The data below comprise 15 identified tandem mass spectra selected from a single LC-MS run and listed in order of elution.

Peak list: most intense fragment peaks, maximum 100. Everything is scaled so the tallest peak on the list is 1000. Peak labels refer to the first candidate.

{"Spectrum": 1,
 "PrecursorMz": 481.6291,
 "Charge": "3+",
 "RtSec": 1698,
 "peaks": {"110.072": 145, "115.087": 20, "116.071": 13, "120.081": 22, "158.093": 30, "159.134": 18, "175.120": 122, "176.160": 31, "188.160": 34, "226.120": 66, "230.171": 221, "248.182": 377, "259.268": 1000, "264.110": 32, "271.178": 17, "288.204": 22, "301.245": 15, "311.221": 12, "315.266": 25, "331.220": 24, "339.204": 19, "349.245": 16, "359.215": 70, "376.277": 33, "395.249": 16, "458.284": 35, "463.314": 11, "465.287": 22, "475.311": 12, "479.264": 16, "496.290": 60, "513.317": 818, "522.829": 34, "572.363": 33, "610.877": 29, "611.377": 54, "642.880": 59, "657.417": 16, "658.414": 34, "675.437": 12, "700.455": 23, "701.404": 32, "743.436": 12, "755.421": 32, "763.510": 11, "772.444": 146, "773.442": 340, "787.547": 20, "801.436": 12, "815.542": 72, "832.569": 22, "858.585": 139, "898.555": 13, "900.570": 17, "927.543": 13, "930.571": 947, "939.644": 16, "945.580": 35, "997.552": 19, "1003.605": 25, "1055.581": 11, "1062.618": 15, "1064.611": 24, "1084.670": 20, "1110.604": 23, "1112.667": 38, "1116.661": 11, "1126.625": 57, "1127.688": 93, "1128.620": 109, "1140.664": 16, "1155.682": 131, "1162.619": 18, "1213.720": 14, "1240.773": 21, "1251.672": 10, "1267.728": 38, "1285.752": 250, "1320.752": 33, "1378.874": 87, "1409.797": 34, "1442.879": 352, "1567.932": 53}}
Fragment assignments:
175.120,y1
288.204,y2
513.317,y4
1084.670,y7
359.215,b1
458.284,b2
815.542,b3
930.571,b4
1155.682,b6
158.093,y1-NH3
271.178,y2-NH3
496.290,y4-NH3
331.220,a1
787.547,a3
1127.688,a6
1442.879,p
339.204,internal PQL
572.363,internal VK[+229.1629]D
230.171,tag ion
Peptide: [+229.1629]-EVK[+229.1629]DPQLR
Reliability: 99%
Alternatives: none found

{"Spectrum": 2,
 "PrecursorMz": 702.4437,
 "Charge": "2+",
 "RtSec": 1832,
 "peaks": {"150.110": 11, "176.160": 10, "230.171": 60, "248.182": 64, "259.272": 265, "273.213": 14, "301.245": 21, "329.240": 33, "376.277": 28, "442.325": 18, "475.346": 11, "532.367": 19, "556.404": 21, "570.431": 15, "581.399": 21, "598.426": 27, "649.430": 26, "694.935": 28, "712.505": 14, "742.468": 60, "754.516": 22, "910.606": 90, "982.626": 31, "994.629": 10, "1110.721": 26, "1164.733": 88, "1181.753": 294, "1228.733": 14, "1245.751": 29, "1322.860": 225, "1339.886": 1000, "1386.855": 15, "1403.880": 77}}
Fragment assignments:
376.277,y1
475.346,y2
329.240,b1
442.325,b2
598.426,b3
742.468,y5-CH4SO
581.399,b3-NH3
301.245,a1
570.431,a3
1403.880,p
230.171,tag ion
Peptide: [+229.1629]-VIRPSM[+15.9949]VK[+229.1629]
Reliability: 90%
Alternatives: none found

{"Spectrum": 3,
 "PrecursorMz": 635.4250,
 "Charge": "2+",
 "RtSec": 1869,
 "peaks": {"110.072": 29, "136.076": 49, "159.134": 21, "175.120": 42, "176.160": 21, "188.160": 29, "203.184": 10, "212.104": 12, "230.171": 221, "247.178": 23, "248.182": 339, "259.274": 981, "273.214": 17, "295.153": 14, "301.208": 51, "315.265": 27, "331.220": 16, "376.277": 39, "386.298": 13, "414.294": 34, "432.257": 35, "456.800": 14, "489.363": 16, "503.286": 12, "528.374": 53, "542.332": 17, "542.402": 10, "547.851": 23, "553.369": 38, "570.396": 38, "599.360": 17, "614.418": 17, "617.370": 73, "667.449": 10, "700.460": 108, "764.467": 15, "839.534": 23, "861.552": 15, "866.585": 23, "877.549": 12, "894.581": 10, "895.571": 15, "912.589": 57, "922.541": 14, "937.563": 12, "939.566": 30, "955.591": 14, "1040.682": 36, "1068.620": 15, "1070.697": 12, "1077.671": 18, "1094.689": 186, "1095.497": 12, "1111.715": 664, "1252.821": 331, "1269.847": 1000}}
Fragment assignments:
376.277,y1
489.363,y2
700.460,y4
301.208,b1
414.294,b2
570.396,b3
667.449,b4
894.581,b6
839.534,y5-NH3
553.369,b3-NH3
764.467,b5-NH3
877.549,b6-NH3
273.214,a1
386.298,a2
542.402,a3
866.585,a6
1269.847,p
230.171,tag ion
Peptide: [+229.1629]-AIRPNLK[+229.1629]
Reliability: 90%
Alternatives: none found

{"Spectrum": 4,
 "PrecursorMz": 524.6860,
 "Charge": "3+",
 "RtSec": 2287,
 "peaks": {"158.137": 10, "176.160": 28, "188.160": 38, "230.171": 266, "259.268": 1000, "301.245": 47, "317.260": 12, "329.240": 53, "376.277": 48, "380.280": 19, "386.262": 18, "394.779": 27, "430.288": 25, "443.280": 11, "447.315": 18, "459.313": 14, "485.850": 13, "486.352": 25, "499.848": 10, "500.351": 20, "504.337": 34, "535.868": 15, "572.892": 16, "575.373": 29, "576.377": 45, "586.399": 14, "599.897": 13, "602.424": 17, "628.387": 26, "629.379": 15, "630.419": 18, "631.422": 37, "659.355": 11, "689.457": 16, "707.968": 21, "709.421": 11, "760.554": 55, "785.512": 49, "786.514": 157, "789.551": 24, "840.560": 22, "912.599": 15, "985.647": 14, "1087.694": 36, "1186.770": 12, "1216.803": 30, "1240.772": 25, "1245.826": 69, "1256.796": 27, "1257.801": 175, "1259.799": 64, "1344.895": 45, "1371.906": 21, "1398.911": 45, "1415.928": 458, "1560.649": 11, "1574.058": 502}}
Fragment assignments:
376.277,y1
504.337,y2
575.373,y3
785.512,y5
329.240,b1
430.288,b2
301.245,a1
230.171,tag ion
Peptide: [+229.1629]-VTK[+229.1629]PLAQK[+229.1629]
Reliability: 90%
Alternatives: none found

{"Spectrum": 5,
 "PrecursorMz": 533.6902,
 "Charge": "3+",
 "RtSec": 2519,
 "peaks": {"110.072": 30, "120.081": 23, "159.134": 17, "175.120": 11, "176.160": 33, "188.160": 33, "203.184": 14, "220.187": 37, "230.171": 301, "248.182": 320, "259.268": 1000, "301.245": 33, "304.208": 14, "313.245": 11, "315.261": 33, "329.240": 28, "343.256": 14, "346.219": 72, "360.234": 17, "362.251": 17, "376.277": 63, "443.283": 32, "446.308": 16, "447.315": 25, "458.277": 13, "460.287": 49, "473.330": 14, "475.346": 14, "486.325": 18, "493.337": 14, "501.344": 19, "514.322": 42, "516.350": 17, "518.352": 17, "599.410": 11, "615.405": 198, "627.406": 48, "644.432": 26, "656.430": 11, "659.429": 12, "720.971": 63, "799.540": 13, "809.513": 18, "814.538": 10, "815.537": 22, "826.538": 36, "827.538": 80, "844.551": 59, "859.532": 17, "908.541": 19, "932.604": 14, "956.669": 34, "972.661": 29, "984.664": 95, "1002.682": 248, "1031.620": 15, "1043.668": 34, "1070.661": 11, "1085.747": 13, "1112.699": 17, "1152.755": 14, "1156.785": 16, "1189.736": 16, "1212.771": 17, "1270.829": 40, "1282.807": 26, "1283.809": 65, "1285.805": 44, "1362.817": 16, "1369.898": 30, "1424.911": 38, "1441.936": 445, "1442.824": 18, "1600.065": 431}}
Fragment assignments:
376.277,y1
447.315,y2
518.352,y3
615.405,y4
972.661,y5
1085.747,y6
1156.785,y7
1270.829,y8
329.240,b1
443.283,b2
514.322,b3
627.406,b4
984.664,b5
1152.755,b7
301.245,a1
486.325,a3
599.410,a4
956.669,a5
230.171,tag ion
Peptide: [+229.1629]-VNALK[+229.1629]PAAK[+229.1629]
Reliability: 90%
Alternatives: none found

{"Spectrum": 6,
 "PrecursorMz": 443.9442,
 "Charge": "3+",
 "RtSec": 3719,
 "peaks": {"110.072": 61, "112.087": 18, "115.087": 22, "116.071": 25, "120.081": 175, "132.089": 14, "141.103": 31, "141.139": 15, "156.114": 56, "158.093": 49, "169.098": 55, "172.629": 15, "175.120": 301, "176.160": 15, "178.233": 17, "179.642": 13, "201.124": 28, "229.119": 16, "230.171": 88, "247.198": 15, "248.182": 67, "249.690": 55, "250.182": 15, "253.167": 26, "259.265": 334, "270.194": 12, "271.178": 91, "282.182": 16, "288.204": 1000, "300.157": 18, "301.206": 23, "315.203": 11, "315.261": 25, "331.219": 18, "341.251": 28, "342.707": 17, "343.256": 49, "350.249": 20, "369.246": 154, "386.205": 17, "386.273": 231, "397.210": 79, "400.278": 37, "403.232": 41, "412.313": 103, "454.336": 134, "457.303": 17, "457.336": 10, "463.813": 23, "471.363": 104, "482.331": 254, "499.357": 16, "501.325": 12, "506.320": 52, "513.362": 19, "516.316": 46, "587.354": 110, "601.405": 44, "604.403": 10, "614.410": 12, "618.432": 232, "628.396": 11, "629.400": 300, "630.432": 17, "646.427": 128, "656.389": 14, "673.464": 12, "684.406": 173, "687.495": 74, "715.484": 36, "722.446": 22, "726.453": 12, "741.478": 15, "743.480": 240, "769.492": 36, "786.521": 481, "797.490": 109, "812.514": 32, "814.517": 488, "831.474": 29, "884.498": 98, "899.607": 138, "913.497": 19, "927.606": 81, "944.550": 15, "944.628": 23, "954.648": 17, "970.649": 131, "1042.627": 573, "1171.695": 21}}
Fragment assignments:
175.120,y1
288.204,y2
403.232,y3
516.316,y4
587.354,y5
684.406,y6
342.707,y6²⁺
831.474,y7
386.273,b1
499.357,b2
250.182,b2²⁺
646.427,b3
743.480,b4
814.517,b5
927.606,b6
1042.627,b7
158.093,y1-NH3
270.194,y2-H2O
271.178,y2-NH3
386.205,y3-NH3
482.331,b2-NH3
629.400,b3-NH3
315.203,b3-NH3²⁺
726.453,b4-NH3
797.490,b5-NH3
471.363,a2
618.432,a3
715.484,a4
786.521,a5
899.607,a6
141.103,internal PA-CO
169.098,internal PA
201.124,internal ID-CO
229.119,internal ID
282.182,internal PAI
300.157,internal AID
397.210,internal PAID
112.087,imm(R-NH3)
120.081,imm(F)
230.171,tag ion
Peptide: [+229.1629]-RIFPAIDIR
Reliability: 99%
Alternatives: none found

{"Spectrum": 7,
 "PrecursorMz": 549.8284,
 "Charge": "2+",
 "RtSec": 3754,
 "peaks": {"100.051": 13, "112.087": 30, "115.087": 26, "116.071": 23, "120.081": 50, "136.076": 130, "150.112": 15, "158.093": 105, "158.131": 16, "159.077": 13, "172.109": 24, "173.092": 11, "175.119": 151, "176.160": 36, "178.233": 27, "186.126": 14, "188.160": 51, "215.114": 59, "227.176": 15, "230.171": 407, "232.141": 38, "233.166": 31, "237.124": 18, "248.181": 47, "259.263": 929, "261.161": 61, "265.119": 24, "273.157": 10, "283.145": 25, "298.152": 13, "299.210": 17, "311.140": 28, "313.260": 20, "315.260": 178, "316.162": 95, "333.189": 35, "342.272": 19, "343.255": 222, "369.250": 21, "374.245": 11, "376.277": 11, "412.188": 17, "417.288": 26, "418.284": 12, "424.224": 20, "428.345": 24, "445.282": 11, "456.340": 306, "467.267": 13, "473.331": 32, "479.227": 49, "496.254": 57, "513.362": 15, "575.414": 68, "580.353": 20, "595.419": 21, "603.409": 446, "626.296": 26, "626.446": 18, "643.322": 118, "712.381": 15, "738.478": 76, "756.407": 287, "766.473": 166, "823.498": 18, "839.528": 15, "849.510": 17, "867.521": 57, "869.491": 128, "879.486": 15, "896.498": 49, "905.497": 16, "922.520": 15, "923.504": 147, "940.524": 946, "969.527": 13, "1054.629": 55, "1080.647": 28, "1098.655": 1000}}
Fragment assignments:
175.119,y1
232.141,y2
333.189,y3
496.254,y4
643.322,y5
756.407,y6
343.255,b1
456.340,b2
603.409,b3
766.473,b4
867.521,b5
158.093,y1-NH3
215.114,y2-NH3
316.162,y3-NH3
479.227,y4-NH3
626.296,y5-NH3
849.510,b5-H2O
315.260,a1
428.345,a2
575.414,a3
738.478,a4
839.528,a5
1098.655,p
412.188,internal FYT
424.224,internal LFY
112.087,imm(R-NH3)
120.081,imm(F)
136.076,imm(Y)
230.171,tag ion
Peptide: [+229.1629]-ILFYTGR
Reliability: 99%
Alternatives: none found

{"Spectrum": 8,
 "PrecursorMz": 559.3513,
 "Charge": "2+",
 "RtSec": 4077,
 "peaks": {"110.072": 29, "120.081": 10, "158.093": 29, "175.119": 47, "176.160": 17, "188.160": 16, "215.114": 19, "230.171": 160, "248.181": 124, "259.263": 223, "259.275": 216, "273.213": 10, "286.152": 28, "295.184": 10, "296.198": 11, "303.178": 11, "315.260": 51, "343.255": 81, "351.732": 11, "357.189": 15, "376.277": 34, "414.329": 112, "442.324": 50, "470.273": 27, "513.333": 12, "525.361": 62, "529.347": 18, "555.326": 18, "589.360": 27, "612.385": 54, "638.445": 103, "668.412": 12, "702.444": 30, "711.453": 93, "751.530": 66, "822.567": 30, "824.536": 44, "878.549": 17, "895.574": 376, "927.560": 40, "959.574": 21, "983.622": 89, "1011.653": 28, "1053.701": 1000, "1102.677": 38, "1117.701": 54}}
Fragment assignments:
175.119,y1
303.178,y3
529.347,y5
343.255,b1
442.324,b2
589.360,b3
702.444,b4
158.093,y1-NH3
215.114,y2-NH3
286.152,y3-NH3
612.385,y6-CH4SO
711.453,y7-CH4SO
525.361,b3-CH4SO
638.445,b4-CH4SO
751.530,b5-CH4SO
822.567,b6-CH4SO
315.260,a1
414.329,a2
1117.701,p
230.171,tag ion
Peptide: [+229.1629]-LVM[+15.9949]LLAGR
Reliability: 90%
Alternatives: none found

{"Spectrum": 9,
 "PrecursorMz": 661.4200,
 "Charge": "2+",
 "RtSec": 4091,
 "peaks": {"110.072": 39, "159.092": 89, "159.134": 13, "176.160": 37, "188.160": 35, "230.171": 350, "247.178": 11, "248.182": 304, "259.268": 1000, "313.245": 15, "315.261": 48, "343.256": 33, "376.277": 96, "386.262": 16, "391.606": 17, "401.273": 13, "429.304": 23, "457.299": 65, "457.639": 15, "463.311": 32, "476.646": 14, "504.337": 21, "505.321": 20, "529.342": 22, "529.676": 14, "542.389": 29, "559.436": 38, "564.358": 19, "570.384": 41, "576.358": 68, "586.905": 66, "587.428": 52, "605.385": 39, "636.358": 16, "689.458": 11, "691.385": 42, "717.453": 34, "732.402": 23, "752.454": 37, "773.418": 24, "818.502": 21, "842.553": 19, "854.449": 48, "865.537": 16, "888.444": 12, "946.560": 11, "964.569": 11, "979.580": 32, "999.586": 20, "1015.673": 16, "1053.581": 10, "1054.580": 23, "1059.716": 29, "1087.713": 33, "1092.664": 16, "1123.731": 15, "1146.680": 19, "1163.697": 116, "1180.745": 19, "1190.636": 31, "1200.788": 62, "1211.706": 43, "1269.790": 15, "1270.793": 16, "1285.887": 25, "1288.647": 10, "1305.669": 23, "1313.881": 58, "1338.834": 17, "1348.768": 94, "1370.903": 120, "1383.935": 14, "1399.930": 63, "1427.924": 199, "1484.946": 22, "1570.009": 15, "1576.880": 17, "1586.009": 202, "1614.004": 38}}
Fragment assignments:
376.277,y1
504.337,y2
605.385,y3
752.454,y4
865.537,y5
979.580,y6
343.256,b1
457.299,b2
570.384,b3
717.453,b4
818.502,b5
946.560,b6
315.261,a1
429.304,a2
542.389,a3
689.458,a4
230.171,tag ion
Peptide: [+229.1629]-LNLFTQK[+229.1629]
Reliability: 90%
Alternatives: none found

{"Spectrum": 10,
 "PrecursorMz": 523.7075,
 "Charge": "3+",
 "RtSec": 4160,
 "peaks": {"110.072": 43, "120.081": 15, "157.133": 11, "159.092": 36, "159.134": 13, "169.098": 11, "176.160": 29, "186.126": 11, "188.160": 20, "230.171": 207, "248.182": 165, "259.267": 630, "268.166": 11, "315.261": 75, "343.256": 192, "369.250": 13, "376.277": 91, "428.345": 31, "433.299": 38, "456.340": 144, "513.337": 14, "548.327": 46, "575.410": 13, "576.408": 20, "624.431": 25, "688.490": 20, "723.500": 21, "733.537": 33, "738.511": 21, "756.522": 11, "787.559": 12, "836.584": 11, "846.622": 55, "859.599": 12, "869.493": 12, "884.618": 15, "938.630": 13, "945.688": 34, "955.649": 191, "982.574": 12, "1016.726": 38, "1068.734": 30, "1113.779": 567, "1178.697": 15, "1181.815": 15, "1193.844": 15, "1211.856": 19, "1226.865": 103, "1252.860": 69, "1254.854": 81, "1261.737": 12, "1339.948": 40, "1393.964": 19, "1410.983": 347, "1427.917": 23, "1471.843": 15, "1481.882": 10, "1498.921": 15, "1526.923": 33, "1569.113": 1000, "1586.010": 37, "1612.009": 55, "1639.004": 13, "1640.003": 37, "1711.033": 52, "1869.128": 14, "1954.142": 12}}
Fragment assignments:
376.277,y1
733.537,y2
846.622,y3
945.688,y4
1016.726,y5
1113.779,y6
1226.865,y7
343.256,b1
456.340,b2
624.431,b4
723.500,b5
836.584,b6
1193.844,b7
315.261,a1
428.345,a2
1569.113,p
268.166,internal PAV
738.511,internal PAVLK[+229.1629]
230.171,tag ion
Peptide: [+229.1629]-LIPAVLK[+229.1629]K[+229.1629]
Reliability: 99%
Alternatives: none found

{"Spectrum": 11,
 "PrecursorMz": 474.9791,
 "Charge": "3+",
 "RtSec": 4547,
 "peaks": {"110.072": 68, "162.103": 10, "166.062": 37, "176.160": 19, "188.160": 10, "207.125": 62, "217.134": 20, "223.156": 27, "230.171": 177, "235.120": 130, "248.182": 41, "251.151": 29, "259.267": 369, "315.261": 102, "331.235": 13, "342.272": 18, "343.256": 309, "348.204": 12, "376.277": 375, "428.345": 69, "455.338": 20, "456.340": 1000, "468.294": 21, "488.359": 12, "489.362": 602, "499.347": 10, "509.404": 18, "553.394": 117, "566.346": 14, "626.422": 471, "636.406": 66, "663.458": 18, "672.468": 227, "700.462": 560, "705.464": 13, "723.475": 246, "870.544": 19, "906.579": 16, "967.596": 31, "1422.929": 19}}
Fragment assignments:
376.277,y1
489.362,y2
626.422,y3
723.475,y4
870.544,y5
967.596,y6
343.256,b1
456.340,b2
553.394,b3
700.462,b4
705.464,y4-H2O
315.261,a1
428.345,a2
672.468,a4
1422.929,p
207.125,internal PH-CO
223.156,internal HL-CO
235.120,internal PH
251.151,internal HL
348.204,internal PHL
110.072,imm(H)
230.171,tag ion
Peptide: [+229.1629]-IIPFPHLK[+229.1629]
Reliability: 99%
Alternatives: none found

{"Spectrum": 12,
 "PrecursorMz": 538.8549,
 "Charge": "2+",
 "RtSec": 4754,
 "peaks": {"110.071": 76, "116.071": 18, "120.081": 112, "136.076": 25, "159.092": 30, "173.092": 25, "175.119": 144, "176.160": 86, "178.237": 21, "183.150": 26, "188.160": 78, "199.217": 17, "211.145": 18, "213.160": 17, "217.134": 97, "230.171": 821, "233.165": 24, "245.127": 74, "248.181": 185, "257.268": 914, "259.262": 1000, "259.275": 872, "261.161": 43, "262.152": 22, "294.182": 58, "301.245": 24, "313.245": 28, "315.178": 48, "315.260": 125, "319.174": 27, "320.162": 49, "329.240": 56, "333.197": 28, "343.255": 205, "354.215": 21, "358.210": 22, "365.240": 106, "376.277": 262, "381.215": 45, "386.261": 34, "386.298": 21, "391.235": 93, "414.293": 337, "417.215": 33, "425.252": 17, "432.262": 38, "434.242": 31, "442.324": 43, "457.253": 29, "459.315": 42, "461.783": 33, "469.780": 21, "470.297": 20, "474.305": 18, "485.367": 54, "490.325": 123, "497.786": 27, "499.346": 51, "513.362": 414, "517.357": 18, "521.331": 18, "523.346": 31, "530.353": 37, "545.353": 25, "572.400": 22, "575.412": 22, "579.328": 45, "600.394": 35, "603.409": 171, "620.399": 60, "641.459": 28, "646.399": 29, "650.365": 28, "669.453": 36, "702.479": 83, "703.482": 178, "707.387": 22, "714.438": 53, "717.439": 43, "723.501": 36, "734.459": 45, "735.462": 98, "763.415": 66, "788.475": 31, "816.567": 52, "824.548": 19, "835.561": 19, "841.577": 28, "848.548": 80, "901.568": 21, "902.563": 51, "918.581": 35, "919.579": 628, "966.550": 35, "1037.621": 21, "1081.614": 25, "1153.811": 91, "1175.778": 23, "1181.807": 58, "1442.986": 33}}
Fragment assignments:
175.119,y1
262.152,y2
474.305,y4
734.459,y6
343.255,b1
490.325,b2
603.409,b3
702.479,b4
245.127,y2-NH3
358.210,y3-NH3
315.260,a1
575.412,a3
120.081,imm(F)
230.171,tag ion
Peptide: [+229.1629]-LFIVLSR
Reliability: 90%
Alternatives: none found

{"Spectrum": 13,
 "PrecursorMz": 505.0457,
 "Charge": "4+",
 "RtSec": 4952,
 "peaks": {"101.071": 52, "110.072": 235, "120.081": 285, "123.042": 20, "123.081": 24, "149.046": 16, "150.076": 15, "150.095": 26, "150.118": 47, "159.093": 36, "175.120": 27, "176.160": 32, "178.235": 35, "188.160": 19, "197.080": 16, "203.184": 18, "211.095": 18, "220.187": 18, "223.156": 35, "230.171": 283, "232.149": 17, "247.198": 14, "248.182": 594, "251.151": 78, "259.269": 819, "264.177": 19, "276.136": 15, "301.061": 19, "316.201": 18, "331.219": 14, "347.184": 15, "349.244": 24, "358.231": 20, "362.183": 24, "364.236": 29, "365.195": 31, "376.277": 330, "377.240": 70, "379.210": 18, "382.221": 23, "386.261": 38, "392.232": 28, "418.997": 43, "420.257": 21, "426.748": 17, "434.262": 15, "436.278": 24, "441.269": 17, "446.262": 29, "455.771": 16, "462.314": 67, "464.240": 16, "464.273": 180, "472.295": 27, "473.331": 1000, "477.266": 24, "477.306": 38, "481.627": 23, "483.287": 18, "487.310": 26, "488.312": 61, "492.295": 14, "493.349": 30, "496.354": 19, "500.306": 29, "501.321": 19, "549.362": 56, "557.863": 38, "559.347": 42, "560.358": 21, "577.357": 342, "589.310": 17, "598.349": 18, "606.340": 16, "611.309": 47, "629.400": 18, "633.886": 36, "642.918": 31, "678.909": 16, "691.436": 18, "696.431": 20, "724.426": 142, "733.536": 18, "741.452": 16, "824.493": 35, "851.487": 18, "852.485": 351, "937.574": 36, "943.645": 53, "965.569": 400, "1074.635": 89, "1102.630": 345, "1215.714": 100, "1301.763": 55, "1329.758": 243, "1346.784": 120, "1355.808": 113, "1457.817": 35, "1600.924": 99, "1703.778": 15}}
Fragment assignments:
376.277,y1
473.331,y2
560.358,y3
377.240,b1
464.273,b2
577.357,b3
724.426,b4
852.485,b5
965.569,b6
1102.630,b7
1215.714,b8
1329.758,b9
1457.817,b10
446.262,b2-H2O
559.347,b3-H2O
349.244,a1
436.278,a2
549.362,a3
696.431,a4
824.493,a5
937.574,a6
1074.635,a7
1301.763,a9
223.156,internal IH-CO
251.151,internal IH
276.136,internal FQ
364.236,internal IHL
365.195,internal HLN
379.210,internal QIH
492.295,internal QIHL
101.071,imm(Q)
110.072,imm(H)
120.081,imm(F)
230.171,tag ion
Peptide: [+229.1629]-FSLFQIHLNQSPK[+229.1629]
Reliability: 99%
Alternatives: none found

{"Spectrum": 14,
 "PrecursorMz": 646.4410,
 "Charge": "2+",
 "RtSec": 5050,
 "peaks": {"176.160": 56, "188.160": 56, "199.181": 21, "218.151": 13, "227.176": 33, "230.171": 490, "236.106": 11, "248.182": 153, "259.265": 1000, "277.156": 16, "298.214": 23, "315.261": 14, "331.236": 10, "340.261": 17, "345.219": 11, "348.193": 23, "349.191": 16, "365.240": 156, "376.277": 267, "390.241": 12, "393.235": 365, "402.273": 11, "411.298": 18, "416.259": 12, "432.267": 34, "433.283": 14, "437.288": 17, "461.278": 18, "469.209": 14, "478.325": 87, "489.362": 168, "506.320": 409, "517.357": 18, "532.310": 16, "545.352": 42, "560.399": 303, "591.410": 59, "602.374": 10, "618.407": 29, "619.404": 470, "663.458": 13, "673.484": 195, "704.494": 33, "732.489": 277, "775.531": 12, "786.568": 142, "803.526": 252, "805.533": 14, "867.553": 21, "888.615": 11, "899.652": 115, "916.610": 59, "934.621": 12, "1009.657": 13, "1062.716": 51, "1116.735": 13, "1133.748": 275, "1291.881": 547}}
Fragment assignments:
376.277,y1
489.362,y2
560.399,y3
673.484,y4
786.568,y5
899.652,y6
393.235,b1
506.320,b2
619.404,b3
732.489,b4
803.526,b5
916.610,b6
365.240,a1
478.325,a2
591.410,a3
704.494,a4
775.531,a5
888.615,a6
1291.881,p
199.181,internal LL-CO
227.176,internal LL
298.214,internal LIA
340.261,internal LLI
411.298,internal LLIA
230.171,tag ion
Peptide: [+229.1629]-YLLIAIK[+229.1629]
Reliability: 99%
Alternatives: none found

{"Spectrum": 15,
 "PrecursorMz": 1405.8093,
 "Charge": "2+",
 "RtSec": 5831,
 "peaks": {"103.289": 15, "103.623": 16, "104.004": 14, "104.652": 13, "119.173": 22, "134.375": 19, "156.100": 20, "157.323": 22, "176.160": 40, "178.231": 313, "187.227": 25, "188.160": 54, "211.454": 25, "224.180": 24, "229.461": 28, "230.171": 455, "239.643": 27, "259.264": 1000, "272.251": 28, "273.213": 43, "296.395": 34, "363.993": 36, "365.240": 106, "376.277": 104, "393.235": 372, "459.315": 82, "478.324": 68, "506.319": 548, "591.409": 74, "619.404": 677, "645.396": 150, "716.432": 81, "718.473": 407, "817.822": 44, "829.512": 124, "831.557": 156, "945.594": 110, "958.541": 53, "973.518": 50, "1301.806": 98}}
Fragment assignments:
376.277,y1
393.235,b1
506.319,b2
619.404,b3
718.473,b4
831.557,b5
945.594,b6
459.315,y2-CH4SO
645.396,y3-CH4SO
716.432,y4-CH4SO
829.512,y5-CH4SO
1301.806,y7-CH4SO
365.240,a1
478.324,a2
591.409,a3
230.171,tag ion
Peptide: [+229.1629]-YLLVINASNIDK[+229.1629]DLAWM[+15.9949]K[+229.1629]
Reliability: 90%
Alternatives: none found

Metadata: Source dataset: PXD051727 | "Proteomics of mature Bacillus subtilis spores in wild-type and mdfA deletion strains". Sample source (organism): Bacillus subtilis PY79. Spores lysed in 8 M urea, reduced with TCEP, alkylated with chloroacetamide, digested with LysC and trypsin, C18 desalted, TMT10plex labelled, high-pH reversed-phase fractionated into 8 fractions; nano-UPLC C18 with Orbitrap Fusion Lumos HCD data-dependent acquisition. Sample conditions: strain: PY79; material: mature spores; extract: high pH reversed-phase peptide fraction; fraction: 8. Digested with trypsin.